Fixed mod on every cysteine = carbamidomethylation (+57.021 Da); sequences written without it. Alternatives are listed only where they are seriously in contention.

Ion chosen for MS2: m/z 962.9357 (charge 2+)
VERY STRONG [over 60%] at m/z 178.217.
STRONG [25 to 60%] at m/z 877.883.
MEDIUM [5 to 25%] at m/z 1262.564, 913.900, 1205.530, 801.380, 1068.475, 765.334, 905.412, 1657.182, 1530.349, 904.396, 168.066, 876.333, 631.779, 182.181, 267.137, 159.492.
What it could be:
- VAPEHEGHYVCEVQDR 90%
Modifications: only the fixed ones
Calculated mass: 1923.8534 Da
Explained intensity: 35%
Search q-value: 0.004
Source protein: Vascular endothelial growth factor receptor 3 (FLT4, F6YJD2)
Protein positions: 643-658
Observed mass: 1923.857 Da
Residues whose order the peaks leave open: V1-A2, P3-E6, V10-R16
Peak assignments: 905.41 y7+, 1068.48 y8+, 1205.53 y9+, 1262.56 y10+, 631.78 y10++, 877.88 y14++, 904.40 y15-H2O++

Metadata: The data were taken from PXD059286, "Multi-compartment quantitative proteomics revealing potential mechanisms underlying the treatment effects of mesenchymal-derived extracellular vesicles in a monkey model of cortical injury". The sample was obtained from Macaca mulatta. Conditions of this sample: material: depleted plasma; health: cortical injury of primary motor cortex; time: 14 days after injury (before second infusion). The peptides result from digestion with trypsin. The spectra come from Orbitrap Fusion Lumos, and fragmentation was by HCD.